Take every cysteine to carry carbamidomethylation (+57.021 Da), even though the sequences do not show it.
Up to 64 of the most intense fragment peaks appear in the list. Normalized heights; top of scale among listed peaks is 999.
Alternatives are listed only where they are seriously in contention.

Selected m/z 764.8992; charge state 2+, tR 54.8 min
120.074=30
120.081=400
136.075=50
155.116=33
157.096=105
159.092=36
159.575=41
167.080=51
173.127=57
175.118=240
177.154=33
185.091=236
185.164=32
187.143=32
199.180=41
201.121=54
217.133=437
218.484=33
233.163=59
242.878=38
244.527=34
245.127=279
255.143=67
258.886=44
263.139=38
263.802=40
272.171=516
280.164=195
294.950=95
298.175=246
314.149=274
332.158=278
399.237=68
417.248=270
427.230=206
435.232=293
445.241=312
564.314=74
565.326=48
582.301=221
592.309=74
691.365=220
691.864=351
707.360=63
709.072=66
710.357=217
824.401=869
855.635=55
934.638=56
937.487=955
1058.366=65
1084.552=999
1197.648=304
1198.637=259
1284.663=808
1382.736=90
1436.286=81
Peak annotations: Imm-F = 120.081, Imm-Y = 136.075, PS-CO internal = 157.096, PS-H2O internal = 167.080, SL-CO internal = 173.127, y1 = 175.118, PS internal = 185.091, SL internal = 201.121, a2 = 217.133, b2 = 245.127, y2-NH3 = 255.143, y2 = 272.171, PSL-H2O internal = 280.164, PSL internal = 298.175, b3-H2O = 314.149, b3 = 332.158, a4 = 417.248, b4-H2O = 427.230, y3 = 435.232, b4 = 445.241, a5 = 564.314, y4 = 582.301, b5 = 592.309, y11++ = 691.365, y11++ 13C = 691.864, y5 = 710.357, y6 = 824.401, y7 = 937.487, y8 = 1084.552, y10 = 1284.663
Sequences that fit: {"FPSLFINQFYPR": 0.99}
PTMs: none
Formula: C76H105N17O17
Precursor error: -2.3 ppm
Intensity explained: 84%
From protein: Threonylcarbamoyladenosine tRNA methylthiotransferase (CDKAL1, Q5VV42)
Protein positions: 386-397
Protein's organism: Homo sapiens
Order not shown by the fragments: none

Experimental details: Organism of origin: Homo sapiens. Peptides were generated by digestion with trypsin. The technique used to fragment the peptides was HCD.